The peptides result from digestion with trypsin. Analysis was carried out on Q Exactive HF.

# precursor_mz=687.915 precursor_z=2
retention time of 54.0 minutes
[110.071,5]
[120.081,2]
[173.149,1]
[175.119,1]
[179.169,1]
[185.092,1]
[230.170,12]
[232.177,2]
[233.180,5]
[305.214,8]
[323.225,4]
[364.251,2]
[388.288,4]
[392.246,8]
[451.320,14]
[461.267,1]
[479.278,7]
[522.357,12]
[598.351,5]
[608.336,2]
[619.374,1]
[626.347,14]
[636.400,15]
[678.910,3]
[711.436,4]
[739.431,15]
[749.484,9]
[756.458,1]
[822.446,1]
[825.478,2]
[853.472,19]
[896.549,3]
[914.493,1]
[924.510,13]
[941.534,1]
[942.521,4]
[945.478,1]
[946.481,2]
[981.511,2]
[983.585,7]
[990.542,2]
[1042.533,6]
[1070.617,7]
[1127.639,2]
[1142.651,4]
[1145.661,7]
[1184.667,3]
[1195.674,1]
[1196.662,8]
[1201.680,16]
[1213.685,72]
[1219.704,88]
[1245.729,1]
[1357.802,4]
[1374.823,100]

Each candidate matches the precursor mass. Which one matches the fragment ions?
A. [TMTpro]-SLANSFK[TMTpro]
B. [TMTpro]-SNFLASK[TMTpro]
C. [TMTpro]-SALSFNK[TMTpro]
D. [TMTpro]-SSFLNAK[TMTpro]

D, i.e. [TMTpro]-SSFLNAK[TMTpro].

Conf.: secure, 99%
Fragment ions:
  120.081 immonium F
  305.214 intact tag
  364.251 a1
  392.246 b1
  451.320 y1
  461.267 b2-H2O
  479.278 b2
  522.357 y2
  598.351 a3
  608.336 b3-H2O
  619.374 y3-NH3
  626.347 b3
  636.400 y3
  678.910 precursor-H2O 2+
  711.436 a4
  739.431 b4
  749.484 y4
  825.478 a5
  853.472 b5
  896.549 y5
  924.510 b6
  983.585 y6
  1374.823 precursor